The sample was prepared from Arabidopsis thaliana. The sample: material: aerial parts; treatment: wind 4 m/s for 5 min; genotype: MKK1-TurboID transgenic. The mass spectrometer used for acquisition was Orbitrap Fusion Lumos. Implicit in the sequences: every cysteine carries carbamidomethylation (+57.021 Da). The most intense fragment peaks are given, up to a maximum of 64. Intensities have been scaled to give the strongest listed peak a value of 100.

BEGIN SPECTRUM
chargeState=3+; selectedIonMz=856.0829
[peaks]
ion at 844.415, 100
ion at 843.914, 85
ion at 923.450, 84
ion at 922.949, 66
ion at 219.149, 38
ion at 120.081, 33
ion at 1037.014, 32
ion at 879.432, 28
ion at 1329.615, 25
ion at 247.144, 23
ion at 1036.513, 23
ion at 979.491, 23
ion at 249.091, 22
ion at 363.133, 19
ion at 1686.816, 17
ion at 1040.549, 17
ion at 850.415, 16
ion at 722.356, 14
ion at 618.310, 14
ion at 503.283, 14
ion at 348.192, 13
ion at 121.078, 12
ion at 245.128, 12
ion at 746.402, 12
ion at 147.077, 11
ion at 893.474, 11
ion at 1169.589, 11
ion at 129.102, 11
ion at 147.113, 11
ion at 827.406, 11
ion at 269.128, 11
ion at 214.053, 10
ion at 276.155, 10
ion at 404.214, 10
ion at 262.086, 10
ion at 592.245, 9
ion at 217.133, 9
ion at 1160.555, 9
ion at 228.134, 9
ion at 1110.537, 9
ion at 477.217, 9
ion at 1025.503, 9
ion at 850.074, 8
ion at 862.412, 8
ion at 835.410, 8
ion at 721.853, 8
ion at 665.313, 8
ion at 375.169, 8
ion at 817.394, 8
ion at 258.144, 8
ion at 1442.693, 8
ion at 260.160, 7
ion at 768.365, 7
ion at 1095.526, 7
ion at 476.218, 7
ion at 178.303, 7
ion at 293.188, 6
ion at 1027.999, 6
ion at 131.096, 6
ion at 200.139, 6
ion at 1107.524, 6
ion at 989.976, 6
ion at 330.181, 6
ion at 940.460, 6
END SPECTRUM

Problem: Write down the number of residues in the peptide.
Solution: Length: 21 residues.

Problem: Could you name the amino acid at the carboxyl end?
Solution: Lysine (K).

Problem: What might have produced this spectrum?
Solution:
* VFTM(ox)NLSAPFICEFFKDVQEK [99%]

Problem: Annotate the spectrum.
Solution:
120.081: F immonium
129.102: y1-H2O
147.113: y1
200.139: int NL-CO
217.133: int PF-CO
219.149: a2
228.134: int NL
245.128: int PF
247.144: b2
249.091: int TM(ox)
258.144: y2-H2O
262.086: int M(ox)N
276.155: y2
330.181: b3-H2O
348.192: b3
363.133: int TM(ox)N
375.169: int M(ox)NL
404.214: y3
476.218: int TM(ox)NL
477.217: b4-H2O
503.283: y4
592.245: b5-NH3
618.310: y5
665.313: y10++
721.853: y11++
722.356: b6
746.402: y6
843.914: y13++
844.415: y13++ iso1
850.074: p-H2O+++
850.415: p-NH3+++
862.412: b8-H2O
879.432: y14++
893.474: y7
922.949: y15++
923.450: y15++ iso1
979.491: y16++
1027.999: y17-NH3++
1036.513: y17++
1037.014: y17++ iso1
1040.549: y8
1107.524: b10-NH3
1160.555: y19++
1169.589: y9
1329.615: y10
1442.693: y11
1686.816: y13

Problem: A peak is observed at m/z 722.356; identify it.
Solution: At m/z 722.356 the ion is b6, which denotes the first 6 residues (VFTMNL), charge 1+.